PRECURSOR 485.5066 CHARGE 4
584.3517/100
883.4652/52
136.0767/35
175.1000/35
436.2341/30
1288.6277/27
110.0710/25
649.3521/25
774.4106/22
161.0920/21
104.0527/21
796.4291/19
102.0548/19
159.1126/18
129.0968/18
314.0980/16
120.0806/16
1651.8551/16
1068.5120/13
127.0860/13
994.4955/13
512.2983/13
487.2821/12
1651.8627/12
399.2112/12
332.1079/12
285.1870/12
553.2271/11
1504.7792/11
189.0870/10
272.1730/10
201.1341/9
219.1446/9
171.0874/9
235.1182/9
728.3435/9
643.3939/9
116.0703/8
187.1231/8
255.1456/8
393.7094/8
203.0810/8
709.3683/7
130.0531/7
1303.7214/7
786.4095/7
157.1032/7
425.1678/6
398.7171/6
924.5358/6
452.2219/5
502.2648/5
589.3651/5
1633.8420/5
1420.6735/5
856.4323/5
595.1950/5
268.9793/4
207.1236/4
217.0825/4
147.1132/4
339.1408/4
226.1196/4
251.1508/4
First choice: TSVFSNHLEKPDPSKPR
Probability: 99%
Mods: none
Molecular formula: C85H135N25O27
Error: +0.7 ppm
Backbone bonds with an ion: 9 of 16
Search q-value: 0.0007
Measured neutral mass: 1937.997 Da
Termini: one end was not made by the enzyme
Peak annotations:
102.0548 E immonium
110.0710 H immonium
120.0806 F immonium
161.0920 a2
189.0870 b2
255.1456 y2-NH3
272.1730 y2
339.1408 int SNH
398.7171 y7 2+
452.2219 int SNHL
502.2648 y13 3+
584.3517 y5
709.3683 y12 2+
796.4291 y7
924.5358 y8
1303.7214 y11
1504.7792 y13
1633.8420 y14-H2O
1651.8551 y14

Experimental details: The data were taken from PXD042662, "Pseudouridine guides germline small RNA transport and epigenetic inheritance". Sample species: Arabidopsis thaliana. The study asks whether pseudouridine marks inherited germline small RNAs in Arabidopsis and mouse. This proteomics part immunoprecipitates GFP-tagged NHP2, a cofactor of the pseudouridine synthase DKC1, from Arabidopsis plants and compares it with control immunoprecipitations from wild-type Col-0 plants to find interacting proteins such as Argonautes. Sample details: extract: anti-GFP immunoprecipitation. Proteolysis: trypsin. The mass spectrometer was Orbitrap Exploris 480.